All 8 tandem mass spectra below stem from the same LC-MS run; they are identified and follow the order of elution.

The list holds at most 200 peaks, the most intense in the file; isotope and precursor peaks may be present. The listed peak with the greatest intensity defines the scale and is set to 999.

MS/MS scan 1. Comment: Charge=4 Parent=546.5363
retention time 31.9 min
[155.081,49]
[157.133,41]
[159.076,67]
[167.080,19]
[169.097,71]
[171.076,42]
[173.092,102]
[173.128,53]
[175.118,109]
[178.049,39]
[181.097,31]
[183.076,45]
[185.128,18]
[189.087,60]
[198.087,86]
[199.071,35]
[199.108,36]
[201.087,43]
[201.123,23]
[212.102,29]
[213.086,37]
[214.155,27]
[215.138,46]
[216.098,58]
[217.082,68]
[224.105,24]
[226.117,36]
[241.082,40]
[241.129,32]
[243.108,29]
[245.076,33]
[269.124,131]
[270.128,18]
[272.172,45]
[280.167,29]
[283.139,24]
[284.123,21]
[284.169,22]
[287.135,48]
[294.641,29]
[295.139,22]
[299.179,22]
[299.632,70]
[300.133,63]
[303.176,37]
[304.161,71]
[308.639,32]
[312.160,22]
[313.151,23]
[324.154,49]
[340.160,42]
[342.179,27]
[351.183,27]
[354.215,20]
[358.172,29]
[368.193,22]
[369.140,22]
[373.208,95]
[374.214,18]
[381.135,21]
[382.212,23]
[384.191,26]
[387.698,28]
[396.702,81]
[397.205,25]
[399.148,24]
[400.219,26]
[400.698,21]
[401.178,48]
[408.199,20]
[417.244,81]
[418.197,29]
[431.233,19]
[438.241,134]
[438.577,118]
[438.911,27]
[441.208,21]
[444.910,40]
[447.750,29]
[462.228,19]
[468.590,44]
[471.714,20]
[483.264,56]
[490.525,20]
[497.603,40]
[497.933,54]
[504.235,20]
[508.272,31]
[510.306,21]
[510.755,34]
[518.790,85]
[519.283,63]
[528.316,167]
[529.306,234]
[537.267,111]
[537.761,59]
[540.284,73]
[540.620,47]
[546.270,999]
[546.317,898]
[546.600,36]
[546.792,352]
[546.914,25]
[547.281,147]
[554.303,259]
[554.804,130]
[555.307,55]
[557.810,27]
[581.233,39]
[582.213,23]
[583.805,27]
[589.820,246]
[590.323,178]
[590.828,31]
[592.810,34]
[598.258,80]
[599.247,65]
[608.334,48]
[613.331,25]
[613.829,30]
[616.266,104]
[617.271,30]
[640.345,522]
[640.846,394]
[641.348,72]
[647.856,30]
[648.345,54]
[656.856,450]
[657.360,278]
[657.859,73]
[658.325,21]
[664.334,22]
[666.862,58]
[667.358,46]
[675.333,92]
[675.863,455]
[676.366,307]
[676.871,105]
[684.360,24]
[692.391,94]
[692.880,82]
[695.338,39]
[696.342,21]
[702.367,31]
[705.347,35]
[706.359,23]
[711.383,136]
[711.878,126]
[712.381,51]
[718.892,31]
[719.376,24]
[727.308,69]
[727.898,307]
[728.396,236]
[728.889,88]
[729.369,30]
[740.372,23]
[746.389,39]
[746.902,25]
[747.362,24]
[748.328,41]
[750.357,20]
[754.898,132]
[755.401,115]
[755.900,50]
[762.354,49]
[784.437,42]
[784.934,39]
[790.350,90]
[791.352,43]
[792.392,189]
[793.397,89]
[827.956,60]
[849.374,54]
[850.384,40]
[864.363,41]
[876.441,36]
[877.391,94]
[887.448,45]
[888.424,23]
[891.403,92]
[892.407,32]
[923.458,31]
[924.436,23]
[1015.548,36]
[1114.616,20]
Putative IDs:
  TGNQQSIAAPTVKEEKQPEK (98%)
Matched intensity: 26%
Neutral mass: 2182.116 Da
Peak labels: y(3) 373.21; y(7) 887.45; y(8) 1015.55; y(8)^2+ 508.27; y(9) 1114.62; y(9)^2+ 557.81; y(10)^2+ 608.33; y(11)^2+ 656.86; y(11)^3+ 438.24; y(13)^2+ 727.90; y(14)^2+ 784.44; y(15)^2+ 827.96; b(2) 159.08; b(4) 401.18; b(6) 616.27; y(11)-18^2+ 647.86; y(11)-17^2+ 648.35; y(13)-18^2+ 718.89; y(13)-17^2+ 719.38; b(6)-18 598.26; b(6)-17 599.25; b(13)-17^2+ 640.35; int(GNQ) 300.13; int(KQP) 354.22; int(QSIA) 400.22; int(PTVKEE) 684.36; y(3) isotope 374.21; y(11)^3+ isotope 438.58; y(11)^3+ 2nd isotope 438.91; b(6) isotope 617.27; b(13)-17^2+ isotope 640.85; b(13)-17^2+ 2nd isotope 641.35; y(11)^2+ isotope 657.36; y(11)^2+ 2nd isotope 657.86; y(13)^2+ isotope 728.40; y(14)^2+ isotope 784.93
Likely co-fragmented peptide: GASAATAAAASPRPPQGR [z=3] - y(1) 175.12; b(3) 216.10; b(4) 287.14; b(5) 358.17; y(5) 554.30

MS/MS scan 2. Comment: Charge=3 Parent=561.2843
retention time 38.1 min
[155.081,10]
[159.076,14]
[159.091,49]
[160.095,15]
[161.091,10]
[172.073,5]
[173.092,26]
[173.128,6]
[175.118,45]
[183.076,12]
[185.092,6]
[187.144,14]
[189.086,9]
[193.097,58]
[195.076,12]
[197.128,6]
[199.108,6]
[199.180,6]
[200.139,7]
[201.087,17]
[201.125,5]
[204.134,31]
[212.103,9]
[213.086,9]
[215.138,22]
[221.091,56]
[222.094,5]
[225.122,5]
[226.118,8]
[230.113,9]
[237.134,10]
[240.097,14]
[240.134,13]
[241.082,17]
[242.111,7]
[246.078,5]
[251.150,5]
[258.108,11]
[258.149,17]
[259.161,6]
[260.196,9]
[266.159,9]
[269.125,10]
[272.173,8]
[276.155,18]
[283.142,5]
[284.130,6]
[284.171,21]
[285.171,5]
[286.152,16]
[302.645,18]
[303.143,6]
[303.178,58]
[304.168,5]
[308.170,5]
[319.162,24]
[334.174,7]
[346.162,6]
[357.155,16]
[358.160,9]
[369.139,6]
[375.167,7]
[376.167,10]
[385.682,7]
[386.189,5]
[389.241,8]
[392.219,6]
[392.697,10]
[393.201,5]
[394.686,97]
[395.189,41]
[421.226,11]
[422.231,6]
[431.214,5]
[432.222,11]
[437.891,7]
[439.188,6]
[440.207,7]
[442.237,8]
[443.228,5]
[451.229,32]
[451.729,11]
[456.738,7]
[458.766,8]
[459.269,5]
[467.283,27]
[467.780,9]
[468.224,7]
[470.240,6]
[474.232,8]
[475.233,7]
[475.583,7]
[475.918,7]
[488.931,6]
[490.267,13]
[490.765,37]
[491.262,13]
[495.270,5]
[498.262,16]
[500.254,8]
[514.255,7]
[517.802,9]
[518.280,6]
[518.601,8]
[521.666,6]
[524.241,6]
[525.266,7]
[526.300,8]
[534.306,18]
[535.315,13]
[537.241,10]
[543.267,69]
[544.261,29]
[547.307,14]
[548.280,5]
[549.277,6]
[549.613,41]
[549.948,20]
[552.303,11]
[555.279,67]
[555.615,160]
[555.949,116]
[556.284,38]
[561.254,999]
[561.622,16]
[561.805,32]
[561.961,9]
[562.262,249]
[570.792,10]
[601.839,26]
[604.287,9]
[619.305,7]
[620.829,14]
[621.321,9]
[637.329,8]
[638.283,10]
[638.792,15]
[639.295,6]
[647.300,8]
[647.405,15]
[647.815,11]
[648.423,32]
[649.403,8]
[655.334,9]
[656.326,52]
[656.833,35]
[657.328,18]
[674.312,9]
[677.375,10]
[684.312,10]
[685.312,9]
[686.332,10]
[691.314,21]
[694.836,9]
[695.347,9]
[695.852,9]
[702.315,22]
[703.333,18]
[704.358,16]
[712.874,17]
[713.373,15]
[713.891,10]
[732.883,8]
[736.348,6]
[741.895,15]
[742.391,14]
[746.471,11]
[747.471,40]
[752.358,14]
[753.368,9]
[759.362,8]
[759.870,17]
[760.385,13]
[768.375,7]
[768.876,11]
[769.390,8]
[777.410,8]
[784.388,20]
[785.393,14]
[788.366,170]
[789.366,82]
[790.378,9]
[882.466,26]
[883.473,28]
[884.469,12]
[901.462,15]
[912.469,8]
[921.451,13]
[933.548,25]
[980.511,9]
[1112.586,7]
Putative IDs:
  QEIGNLDKHEELEK (90%)
Matched intensity: 20%
Neutral mass: 1680.831 Da
Peak labels: y(2) 276.16; y(3) 389.24; y(4) 518.28; y(6) 784.39; y(6)^2+ 392.70; y(7) 912.47; y(7)^2+ 456.74; y(8)^2+ 514.26; y(9)^2+ 570.79; y(11)^2+ 656.33; y(11)^3+ 437.89; y(12)^2+ 712.87; y(12)^3+ 475.58; y(13)^3+ 518.60; b(2) 258.11; b(6) 655.33; b(11)^2+ 647.30; b(13)^2+ 768.38; y(2)-18 258.15; y(10)-17^2+ 619.31; y(11)-17^2+ 647.82; y(12)-17^2+ 704.36; y(13)-17^2+ 768.88; b(2)-18 240.10; b(2)-17 241.08; b(5)-18 524.24; b(6)-18 637.33; b(7)-18 752.36; b(11)-17^2+ 638.79; b(12)-18^2+ 694.84; b(12)-17^2+ 695.35; b(13)-18^2+ 759.36; b(13)-17^2+ 759.87; a(2) 230.11; precursor-18^3+ 555.28; precursor-17^3+ 555.62; y(6)^2+ isotope 393.20; y(12)^3+ isotope 475.92; precursor-17^3+ isotope 555.95; precursor-17^3+ 2nd isotope 556.28; b(11)-17^2+ isotope 639.30; y(11)^2+ isotope 656.83; b(12)-17^2+ isotope 695.85; y(12)^2+ isotope 713.37; b(7)-18 isotope 753.37; y(6) isotope 785.39

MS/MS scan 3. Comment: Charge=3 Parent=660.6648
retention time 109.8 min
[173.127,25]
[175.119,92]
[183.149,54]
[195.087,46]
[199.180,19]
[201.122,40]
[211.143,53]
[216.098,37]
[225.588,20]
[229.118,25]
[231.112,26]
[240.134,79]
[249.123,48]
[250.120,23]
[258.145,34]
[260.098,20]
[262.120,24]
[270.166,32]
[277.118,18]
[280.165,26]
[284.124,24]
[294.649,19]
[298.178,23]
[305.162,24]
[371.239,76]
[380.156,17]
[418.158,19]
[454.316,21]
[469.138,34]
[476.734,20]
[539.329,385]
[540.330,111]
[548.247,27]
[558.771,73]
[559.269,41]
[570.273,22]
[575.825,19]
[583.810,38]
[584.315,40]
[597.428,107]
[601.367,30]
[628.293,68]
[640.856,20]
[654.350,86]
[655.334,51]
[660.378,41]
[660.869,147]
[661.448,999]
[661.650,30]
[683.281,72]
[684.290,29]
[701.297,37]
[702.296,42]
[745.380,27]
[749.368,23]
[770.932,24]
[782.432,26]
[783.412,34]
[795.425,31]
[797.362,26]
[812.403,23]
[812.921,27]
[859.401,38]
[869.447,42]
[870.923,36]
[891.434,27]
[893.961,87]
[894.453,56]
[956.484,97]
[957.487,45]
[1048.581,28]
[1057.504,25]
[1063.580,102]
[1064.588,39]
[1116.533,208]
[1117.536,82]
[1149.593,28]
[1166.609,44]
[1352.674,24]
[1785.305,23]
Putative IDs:
  EFFNYLPLSSQDPAPVR (99%)
Matched intensity: 31%
Neutral mass: 1978.973 Da
Peak labels: y(1) 175.12; y(3) 371.24; y(5) 539.33; y(5)^2+ 270.17; y(6) 654.35; y(8) 869.45; y(9) 956.48; y(11) 1166.61; y(11)^2+ 583.81; b(2) 277.12; b(5) 701.30; y(11)-17 1149.59; b(5)-18 683.28; a(2) 249.12; int(PLS-18) 280.17; int(DPA) 284.12; int(PLS) 298.18; int(SSQD) 418.16; int(PLSSQD) 628.29; y(5) isotope 540.33; y(11)^2+ isotope 584.32; b(5)-18 isotope 684.29; y(9) isotope 957.49

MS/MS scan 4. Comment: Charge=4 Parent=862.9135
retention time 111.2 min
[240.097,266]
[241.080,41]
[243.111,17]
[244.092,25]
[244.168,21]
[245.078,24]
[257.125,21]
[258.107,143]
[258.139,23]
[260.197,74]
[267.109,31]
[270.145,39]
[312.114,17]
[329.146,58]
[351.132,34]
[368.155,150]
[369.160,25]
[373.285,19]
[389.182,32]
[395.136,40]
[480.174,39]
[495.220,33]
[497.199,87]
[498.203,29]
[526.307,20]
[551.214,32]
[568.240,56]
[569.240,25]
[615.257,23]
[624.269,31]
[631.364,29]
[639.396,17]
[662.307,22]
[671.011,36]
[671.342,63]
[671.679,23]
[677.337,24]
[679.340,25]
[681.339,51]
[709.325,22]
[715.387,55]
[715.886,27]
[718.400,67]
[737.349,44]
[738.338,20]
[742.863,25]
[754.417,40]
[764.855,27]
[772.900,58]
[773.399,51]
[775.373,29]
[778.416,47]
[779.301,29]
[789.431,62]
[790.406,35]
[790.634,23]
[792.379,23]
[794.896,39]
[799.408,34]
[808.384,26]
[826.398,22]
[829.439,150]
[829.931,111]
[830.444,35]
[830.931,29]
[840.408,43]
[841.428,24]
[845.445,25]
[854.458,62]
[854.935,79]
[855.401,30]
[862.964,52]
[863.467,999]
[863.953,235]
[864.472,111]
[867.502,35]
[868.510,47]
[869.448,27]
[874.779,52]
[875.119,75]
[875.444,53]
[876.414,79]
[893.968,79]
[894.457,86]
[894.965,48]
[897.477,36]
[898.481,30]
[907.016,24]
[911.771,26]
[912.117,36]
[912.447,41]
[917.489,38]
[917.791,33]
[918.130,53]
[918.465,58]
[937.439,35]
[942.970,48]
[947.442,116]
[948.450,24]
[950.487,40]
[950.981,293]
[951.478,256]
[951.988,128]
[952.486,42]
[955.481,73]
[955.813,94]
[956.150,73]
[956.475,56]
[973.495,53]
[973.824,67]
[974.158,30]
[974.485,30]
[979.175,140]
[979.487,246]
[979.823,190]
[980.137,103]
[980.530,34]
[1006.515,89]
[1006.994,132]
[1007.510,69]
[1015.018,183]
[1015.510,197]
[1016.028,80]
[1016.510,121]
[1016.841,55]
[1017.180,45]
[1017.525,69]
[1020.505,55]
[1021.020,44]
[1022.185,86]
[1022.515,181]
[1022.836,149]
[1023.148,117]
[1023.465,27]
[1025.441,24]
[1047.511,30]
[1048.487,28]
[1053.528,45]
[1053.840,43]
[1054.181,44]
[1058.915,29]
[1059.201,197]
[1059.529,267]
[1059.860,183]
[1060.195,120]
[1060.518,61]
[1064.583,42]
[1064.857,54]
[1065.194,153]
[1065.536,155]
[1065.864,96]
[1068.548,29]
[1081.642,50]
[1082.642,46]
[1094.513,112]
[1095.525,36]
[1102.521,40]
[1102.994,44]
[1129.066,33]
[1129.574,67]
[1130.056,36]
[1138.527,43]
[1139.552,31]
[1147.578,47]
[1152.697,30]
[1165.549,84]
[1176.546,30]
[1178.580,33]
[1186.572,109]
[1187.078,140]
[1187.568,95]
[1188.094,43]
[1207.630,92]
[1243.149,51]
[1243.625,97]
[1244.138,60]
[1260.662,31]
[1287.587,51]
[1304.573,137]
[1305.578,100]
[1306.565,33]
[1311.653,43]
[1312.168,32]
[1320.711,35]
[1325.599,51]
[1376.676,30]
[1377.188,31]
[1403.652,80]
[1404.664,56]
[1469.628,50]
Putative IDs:
  EQQEAIEHIDEVQNEINRLNEQASEEILK (90%)
Matched intensity: 12%
Neutral mass: 3447.625 Da
Peak labels: y(2) 260.20; y(3) 373.29; y(5) 631.36; y(6) 718.40; y(7) 789.43; y(8) 917.49; y(12)^2+ 715.39; y(16)^2+ 950.49; b(2) 258.11; b(2)-18 240.10; b(2)-17 241.08; b(3)-18 368.16; b(4)-18 497.20; b(5)-18 568.24; b(11)-18 1304.57; b(12)-18 1403.65; b(3)-18 isotope 369.16; b(4)-18 isotope 498.20; b(5)-18 isotope 569.24; y(12)^2+ isotope 715.89; b(11)-18 isotope 1305.58; b(12)-18 isotope 1404.66

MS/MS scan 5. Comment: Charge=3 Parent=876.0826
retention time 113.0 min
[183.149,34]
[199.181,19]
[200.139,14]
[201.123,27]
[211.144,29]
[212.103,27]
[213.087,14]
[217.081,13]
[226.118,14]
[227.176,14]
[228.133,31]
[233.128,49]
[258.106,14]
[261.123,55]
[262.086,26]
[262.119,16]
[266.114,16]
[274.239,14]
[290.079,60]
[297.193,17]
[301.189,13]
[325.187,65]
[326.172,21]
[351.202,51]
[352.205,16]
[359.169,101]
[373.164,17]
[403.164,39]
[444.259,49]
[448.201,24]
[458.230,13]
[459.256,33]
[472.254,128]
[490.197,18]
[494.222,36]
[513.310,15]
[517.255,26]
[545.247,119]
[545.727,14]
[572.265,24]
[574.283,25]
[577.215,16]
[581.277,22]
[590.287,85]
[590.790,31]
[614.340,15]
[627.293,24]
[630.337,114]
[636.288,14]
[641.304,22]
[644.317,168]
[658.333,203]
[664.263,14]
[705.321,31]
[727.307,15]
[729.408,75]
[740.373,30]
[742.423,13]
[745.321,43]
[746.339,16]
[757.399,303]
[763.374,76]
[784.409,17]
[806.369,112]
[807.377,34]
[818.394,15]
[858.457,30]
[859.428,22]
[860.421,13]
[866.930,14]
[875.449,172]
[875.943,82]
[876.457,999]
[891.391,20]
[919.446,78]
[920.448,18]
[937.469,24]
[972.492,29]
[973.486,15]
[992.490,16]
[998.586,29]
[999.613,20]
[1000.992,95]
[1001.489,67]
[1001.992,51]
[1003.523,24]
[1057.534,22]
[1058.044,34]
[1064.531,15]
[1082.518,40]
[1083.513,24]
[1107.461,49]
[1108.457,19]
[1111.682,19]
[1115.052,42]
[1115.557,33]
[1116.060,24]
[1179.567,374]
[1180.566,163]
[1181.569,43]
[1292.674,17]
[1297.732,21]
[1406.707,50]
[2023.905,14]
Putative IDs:
  C(+57.02)ELSSSVQTDINLPYLTMDASGPK (99%)
Matched intensity: 28%
Neutral mass: 2625.226 Da
Peak labels: y(3) 301.19; y(5) 459.26; y(6) 574.28; y(7) 705.32; y(8) 806.37; y(9) 919.45; y(10) 1082.52; y(11) 1179.57; y(11)^2+ 590.29; y(12) 1292.67; y(13) 1406.71; b(2) 290.08; b(3) 403.16; b(4) 490.20; b(6) 664.26; b(8) 891.39; b(10) 1107.46; y(11)-18^2+ 581.28; y(16)-18^2+ 859.43; b(7)-18 745.32; a(2) 262.09; int(NLP) 325.19; y(11)^2+ isotope 590.79; y(8) isotope 807.38; y(9) isotope 920.45; y(10) isotope 1083.51; b(10) isotope 1108.46; y(11) isotope 1180.57; y(11) 2nd isotope 1181.57

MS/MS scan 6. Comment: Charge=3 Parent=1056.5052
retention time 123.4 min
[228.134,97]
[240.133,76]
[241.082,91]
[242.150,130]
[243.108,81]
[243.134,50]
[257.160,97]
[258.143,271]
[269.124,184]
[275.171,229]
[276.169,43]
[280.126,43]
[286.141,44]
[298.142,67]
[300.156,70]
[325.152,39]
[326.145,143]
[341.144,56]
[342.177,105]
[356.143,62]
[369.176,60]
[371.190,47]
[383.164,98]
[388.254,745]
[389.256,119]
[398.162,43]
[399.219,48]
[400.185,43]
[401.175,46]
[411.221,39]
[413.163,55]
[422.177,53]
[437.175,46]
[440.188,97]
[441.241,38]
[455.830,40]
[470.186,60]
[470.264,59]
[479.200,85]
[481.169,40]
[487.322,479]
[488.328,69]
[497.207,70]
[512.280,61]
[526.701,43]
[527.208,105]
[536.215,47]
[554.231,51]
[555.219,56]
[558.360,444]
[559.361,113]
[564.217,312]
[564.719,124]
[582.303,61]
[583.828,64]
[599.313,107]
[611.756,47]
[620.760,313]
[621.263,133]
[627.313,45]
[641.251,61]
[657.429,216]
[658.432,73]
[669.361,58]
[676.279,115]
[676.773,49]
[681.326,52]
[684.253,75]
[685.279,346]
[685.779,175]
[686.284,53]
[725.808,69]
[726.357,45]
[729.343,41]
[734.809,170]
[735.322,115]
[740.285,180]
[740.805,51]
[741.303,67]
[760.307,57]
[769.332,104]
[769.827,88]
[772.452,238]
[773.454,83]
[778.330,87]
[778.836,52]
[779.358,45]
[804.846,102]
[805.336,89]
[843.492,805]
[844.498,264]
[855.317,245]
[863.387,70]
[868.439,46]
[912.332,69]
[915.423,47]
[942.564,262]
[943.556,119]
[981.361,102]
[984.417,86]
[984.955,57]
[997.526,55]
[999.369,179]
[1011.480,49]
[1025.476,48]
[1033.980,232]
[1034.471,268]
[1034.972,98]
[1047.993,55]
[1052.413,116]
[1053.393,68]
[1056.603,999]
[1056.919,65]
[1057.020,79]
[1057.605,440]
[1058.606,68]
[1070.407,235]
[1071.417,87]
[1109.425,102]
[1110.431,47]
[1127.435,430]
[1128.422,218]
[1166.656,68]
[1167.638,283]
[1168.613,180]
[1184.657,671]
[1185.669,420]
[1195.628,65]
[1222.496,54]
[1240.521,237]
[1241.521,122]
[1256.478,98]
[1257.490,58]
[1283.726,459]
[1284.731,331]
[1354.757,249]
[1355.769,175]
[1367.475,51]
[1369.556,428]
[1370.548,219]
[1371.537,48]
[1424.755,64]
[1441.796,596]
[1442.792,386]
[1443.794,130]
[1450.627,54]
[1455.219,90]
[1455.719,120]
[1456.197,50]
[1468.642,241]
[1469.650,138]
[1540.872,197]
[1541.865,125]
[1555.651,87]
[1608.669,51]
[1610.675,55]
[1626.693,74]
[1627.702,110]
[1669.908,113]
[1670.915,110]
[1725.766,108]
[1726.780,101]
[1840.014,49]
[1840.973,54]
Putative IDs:
  (+42.01)-SEPGGGGGGGGGEDGSAGLEVSAVQNVADVAVLQK (99%)
Matched intensity: 47%
Neutral mass: 3166.494 Da
Peak labels: y(2) 275.17; y(3) 388.25; y(4) 487.32; y(5) 558.36; y(6) 657.43; y(7) 772.45; y(8) 843.49; y(9) 942.56; y(11) 1184.66; y(12) 1283.73; y(13) 1354.76; y(14) 1441.80; y(15) 1540.87; y(16) 1669.91; y(18) 1840.01; y(33)^2+ 1455.22; b(3) 356.14; b(4) 413.16; b(5) 470.19; b(6) 527.21; b(8) 641.25; y(2)-18 257.16; y(2)-17 258.14; y(11)-18 1166.66; y(11)-17 1167.64; y(11)-18^2+ 583.83; y(14)-17 1424.76; b(2)-18 241.08; int(VQ) 228.13; int(LQ) 242.15; int(QN) 243.11; int(LE) 243.13; int(PGGG) 269.12; int(VAD) 286.14; int(GLE) 300.16; int(PGGGG) 326.15; int(EPGG) 341.14; int(VQN) 342.18; int(AGLE) 371.19; int(PGGGGG) 383.16; int(NVAD) 400.19; int(VQNV) 441.24; y(3) isotope 389.26; y(4) isotope 488.33; y(5) isotope 559.36; y(6) isotope 658.43; y(7) isotope 773.45; y(8) isotope 844.50; y(11) isotope 1185.67; y(12) isotope 1284.73; y(13) isotope 1355.77; y(14) isotope 1442.79; y(14) 2nd isotope 1443.79; y(33)^2+ isotope 1455.72; y(15) isotope 1541.87; y(16) isotope 1670.92

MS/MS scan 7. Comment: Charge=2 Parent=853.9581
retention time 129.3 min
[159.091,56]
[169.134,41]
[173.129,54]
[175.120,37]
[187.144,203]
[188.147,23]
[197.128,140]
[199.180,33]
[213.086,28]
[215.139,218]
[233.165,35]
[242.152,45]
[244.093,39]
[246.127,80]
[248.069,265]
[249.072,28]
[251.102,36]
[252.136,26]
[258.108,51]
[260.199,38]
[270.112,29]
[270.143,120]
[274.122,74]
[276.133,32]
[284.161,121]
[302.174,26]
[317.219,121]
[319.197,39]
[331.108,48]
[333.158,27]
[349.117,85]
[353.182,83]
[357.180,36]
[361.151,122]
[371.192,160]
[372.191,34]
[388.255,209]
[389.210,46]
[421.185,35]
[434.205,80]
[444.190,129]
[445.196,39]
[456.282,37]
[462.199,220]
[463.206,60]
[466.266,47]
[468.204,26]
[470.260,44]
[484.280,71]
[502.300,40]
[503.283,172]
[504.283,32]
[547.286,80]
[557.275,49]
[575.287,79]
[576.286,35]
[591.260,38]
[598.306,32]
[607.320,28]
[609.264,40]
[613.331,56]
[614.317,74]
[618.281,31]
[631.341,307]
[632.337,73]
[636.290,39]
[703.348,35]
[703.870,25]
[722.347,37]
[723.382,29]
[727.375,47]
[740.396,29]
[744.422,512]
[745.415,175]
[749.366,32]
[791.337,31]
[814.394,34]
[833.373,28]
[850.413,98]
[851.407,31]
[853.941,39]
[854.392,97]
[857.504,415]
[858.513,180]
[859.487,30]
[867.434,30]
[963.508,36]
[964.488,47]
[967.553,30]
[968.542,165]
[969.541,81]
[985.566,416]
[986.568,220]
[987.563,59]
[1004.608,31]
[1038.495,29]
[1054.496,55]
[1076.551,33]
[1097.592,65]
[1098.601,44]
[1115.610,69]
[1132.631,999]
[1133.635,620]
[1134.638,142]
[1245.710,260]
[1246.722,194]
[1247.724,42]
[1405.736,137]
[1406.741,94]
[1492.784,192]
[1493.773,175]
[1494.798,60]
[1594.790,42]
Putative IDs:
  ITSC(+57.02)IFQLLQDAGIK (99%)
Matched intensity: 76%
Neutral mass: 1705.902 Da
Peak labels: y(2) 260.20; y(3) 317.22; y(4) 388.26; y(5) 503.28; y(6) 631.34; y(7) 744.42; y(8) 857.50; y(9) 985.57; y(10) 1132.63; y(11) 1245.71; y(12) 1405.74; y(13) 1492.78; b(2) 215.14; b(3) 302.17; b(4) 462.20; b(5) 575.29; b(6) 722.35; b(7) 850.41; b(8) 963.51; y(6)-18 613.33; y(6)-17 614.32; y(9)-18 967.55; y(9)-17 968.54; y(9)-18^2+ 484.28; y(10)-17 1115.61; b(2)-18 197.13; b(3)-18 284.16; b(4)-18 444.19; b(5)-18 557.28; b(7)-17 833.37; a(2) 187.14; a(4) 434.21; a(5) 547.29; int(QL) 242.15; int(QD) 244.09; int(C(+57.02)I-28) 246.13; int(SC(+57.02)) 248.07; int(C(+57.02)I) 274.12; int(FQ) 276.13; int(TSC(+57.02)-18) 331.11; int(TSC(+57.02)) 349.12; int(SC(+57.02)I) 361.15; int(LLQD) 470.26; int(IFQL) 502.30; a(2) isotope 188.15; int(SC(+57.02)) isotope 249.07; b(4)-18 isotope 445.20; b(4) isotope 463.21; y(5) isotope 504.28; b(5) isotope 576.29; y(8) isotope 858.51; y(9)-17 isotope 969.54; y(9) isotope 986.57; y(9) 2nd isotope 987.56; y(10) isotope 1133.64; y(10) 2nd isotope 1134.64; y(11) isotope 1246.72; y(11) 2nd isotope 1247.72; y(12) isotope 1406.74

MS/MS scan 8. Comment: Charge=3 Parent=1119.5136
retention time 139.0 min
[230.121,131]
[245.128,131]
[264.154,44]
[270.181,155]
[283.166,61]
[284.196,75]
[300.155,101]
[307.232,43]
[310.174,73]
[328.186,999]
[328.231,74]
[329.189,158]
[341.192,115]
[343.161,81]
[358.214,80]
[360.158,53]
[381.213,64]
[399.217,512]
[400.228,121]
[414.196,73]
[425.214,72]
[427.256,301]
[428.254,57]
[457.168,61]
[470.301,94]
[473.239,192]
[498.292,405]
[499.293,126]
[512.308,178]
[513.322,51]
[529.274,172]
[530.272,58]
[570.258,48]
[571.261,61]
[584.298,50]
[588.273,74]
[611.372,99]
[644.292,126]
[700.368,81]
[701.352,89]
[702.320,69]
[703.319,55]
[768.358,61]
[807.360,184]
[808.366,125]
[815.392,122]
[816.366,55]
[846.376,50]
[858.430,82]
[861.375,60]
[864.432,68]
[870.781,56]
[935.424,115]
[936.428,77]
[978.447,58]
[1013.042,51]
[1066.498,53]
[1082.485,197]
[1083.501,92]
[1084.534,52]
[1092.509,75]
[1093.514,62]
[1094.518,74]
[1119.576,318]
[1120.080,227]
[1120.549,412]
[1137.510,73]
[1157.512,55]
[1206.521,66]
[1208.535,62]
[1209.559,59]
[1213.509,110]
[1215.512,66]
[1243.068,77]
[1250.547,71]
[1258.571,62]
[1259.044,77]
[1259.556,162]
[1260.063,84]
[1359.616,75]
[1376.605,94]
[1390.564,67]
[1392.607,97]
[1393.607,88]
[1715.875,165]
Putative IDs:
  VDIVAINDPFIDLNYMFYMFQYDSTHGK (90%)
Matched intensity: 45%
Neutral mass: 3355.519 Da
Peak labels: y(3) 341.19; y(5) 529.27; y(6) 644.29; y(7) 807.36; y(8) 935.42; y(9) 1082.49; y(10) 1213.51; y(11) 1376.61; y(20)^2+ 1259.04; b(3) 328.19; b(4) 427.26; b(5) 498.29; b(6) 611.37; y(4)-17 425.21; y(20)-17^2+ 1250.55; b(3)-18 310.17; int(IVA) 284.20; int(IND) 343.16; int(PFI) 358.21; int(AIND) 414.20; int(DPFI) 473.24; int(PFIDLN) 700.37; b(3) isotope 329.19; b(5) isotope 499.29; y(7) isotope 808.37; y(8) isotope 936.43; y(20)^2+ isotope 1259.56; y(20)^2+ 2nd isotope 1260.06

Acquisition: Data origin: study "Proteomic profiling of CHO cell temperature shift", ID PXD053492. The biological source of the sample is Cricetulus griseus. Experimental condition: strain: CHO-K1 (monoclonal antibody producing); material: cells; medium: SFM-II; treatment: temperature shift to 31 °C. Digestion: trypsin. MS2 spectra: HCD, acquired on Orbitrap Eclipse.